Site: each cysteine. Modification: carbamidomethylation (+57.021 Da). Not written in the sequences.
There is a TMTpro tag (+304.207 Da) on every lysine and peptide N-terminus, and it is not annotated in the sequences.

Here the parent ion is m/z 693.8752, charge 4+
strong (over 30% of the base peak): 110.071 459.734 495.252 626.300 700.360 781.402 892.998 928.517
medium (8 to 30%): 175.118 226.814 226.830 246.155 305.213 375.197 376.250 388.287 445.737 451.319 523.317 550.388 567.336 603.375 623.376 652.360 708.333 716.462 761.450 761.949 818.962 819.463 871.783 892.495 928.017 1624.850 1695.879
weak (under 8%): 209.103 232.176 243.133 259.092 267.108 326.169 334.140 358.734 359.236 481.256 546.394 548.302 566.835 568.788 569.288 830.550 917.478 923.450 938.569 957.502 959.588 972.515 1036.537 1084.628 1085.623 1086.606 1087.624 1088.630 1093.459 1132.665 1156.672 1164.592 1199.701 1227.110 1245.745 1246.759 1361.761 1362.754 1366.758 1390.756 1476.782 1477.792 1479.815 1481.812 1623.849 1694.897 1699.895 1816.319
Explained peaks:
* 175.118 = y1 +R
* 246.155 = y2 +A
* 375.197 = y3 +E
* 700.360 = y6 +PID
* 1132.665 = y7 +K
* 566.835 = y7++
* 1245.745 = y8 +L
* 623.376 = y8++
* 761.450 = y10++ +YL
* 818.962 = y11++ +D
* 892.495 = y12++ +F
* 928.017 = y13++ +A
* 376.250 = b1 +A
* 523.317 = b2 +F
* 652.360 = b3 +E
* 781.402 = b4 +E
* 459.734 = b5++ +H
* 495.252 = b6++ +A
* 568.788 = b7++ +F
* 626.300 = b8++ +D
* 209.103 = int(HA)
* 259.092 = int(EE)
* 267.108 = int(EH)
* 326.169 = int(PID)
* 334.140 = int(AFD)
* 546.394 = int(LK)
* 110.071 = imm H
* 305.213 = cleaved tag
* 569.288 = b7++ iso1
* 761.949 = y10++ iso1
* 819.463 = y11++ iso1
* 892.998 = y12++ iso1
* 928.517 = y13++ iso1
* 1246.759 = y8 iso1
Candidate: AFEEHAFDYLLKPIDEAR (confidence 99%)
Mods: only the fixed ones | Formula: C116[13C]14H196N26[15N]4O36 | Monoisotopic mass: 2771.4780 Da | Precursor mass error: -2.3 ppm | Explained intensity: 67% | Bond coverage: 14 of 17 | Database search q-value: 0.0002 | Order not shown by the fragments: Y9-L10, P13-D15

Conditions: Proteins were proteolysed with trypsin. Which instrument? Orbitrap Fusion Lumos.